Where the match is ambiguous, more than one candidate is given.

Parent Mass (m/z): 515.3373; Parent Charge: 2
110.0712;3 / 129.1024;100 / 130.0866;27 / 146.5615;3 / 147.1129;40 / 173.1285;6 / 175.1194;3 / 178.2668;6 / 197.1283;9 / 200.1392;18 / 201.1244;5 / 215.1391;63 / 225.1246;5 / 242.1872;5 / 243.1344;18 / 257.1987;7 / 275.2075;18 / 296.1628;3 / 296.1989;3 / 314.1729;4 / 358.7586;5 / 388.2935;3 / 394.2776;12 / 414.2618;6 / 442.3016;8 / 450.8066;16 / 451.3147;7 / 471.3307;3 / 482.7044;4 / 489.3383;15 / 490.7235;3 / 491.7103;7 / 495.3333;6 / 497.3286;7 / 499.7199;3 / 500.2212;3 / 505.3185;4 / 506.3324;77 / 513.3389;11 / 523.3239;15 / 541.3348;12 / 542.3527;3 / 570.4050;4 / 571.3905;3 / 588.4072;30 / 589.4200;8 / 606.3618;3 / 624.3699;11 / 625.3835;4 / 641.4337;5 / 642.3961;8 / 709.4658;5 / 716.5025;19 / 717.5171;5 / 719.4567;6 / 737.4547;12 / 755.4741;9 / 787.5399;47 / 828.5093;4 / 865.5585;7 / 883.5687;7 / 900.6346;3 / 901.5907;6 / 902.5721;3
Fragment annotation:
m/z 147.11: y1 +K
m/z 275.21: y2 +K
m/z 388.29: y3 +I
m/z 489.34: y4 +T
m/z 588.41: y5 +V
m/z 716.50: y6 +K
m/z 358.76: y6(2+)
m/z 787.54: y7 +A
m/z 394.28: y7(2+)
m/z 900.63: y8 +L
m/z 243.13: b2 +EL
m/z 314.17: b3 +A
m/z 541.33: b5 +KV
m/z 755.47: b7 +TI
m/z 883.57: b8 +K
m/z 129.10: y1-18
m/z 130.09: y1-17
m/z 257.20: y2-18
m/z 471.33: y4-18
m/z 570.41: y5-18
m/z 571.39: y5-17
m/z 442.30: y8-17(2+)
m/z 225.12: b2-18
m/z 296.16: b3-18
m/z 523.32: b5-18
m/z 624.37: b6-18
m/z 737.45: b7-18
m/z 865.56: b8-18
m/z 215.14: a2
m/z 513.34: a5
m/z 506.33: p-18(2+)
m/z 173.13: internal-VT-28
m/z 200.14: internal-AK
m/z 201.12: internal-VT
m/z 242.19: internal-IK
ID: ELAKVTIKK
Probability: 99%
Alternative assignments: none close
Mods: none | Calculated monoisotopic mass: 1028.6594 Da | Mass error: +0.6 ppm | Intensity explained: 80% | Bond coverage: 8 of 8 | Observed mass: 1028.660 Da | Stretches of unproven order: none

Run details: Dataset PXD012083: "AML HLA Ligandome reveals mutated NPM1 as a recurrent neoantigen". Material from Homo sapiens was analysed. The sample: clinical group: acute myeloid leukemia; extract: HLA-bound peptides (immunoprecipitation). No protease digestion was performed before the peptides were measured. Precursor fragmentation: HCD.